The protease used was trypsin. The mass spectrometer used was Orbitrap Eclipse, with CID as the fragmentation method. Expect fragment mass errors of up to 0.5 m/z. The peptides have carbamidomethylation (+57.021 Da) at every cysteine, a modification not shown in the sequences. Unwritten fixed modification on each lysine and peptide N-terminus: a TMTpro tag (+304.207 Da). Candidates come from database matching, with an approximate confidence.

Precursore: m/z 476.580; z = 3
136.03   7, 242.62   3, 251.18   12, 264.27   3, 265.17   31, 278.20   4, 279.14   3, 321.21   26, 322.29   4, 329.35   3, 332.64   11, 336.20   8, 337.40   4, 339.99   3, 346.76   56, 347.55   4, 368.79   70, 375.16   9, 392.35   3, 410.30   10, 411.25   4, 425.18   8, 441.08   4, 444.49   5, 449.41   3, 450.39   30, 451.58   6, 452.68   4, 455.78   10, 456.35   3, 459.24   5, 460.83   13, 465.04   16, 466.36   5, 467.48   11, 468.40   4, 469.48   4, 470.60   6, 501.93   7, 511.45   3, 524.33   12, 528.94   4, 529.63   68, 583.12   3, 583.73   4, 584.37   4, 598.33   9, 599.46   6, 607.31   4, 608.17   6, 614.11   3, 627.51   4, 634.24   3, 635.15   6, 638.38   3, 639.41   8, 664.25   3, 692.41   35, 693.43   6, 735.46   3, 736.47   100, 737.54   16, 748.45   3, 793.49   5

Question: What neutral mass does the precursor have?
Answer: Neutral mass: 1426.718 Da; formula: (m/z − 1.00728) × 3.

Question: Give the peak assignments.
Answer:
y4 524.33
y5 +D 639.41
y6 +P 736.47
y6(2+) 368.79
y7(2+) +Y 450.39
b1 +S 392.35
b2(2+) +H 265.17
b3 +Y 692.41
b3(2+) 346.76
b8(2+) 627.51
b3 13C 693.43
y6 13C 737.54

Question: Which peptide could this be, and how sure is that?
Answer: SHYPDVYSR [99%]

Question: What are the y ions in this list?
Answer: y4, y5, y6 and y7.

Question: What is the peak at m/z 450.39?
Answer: Ion: y7(2+). m/z: 450.39. Corresponds to the last 7 residues (YPDVYSR), charge 2+.

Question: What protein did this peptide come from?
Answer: Retinal homeobox protein Rx (Rax, O35602), residues 158 to 166 (not unique: other genes encoding it, 2).

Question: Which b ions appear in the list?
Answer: b1, b2, b3 and b8.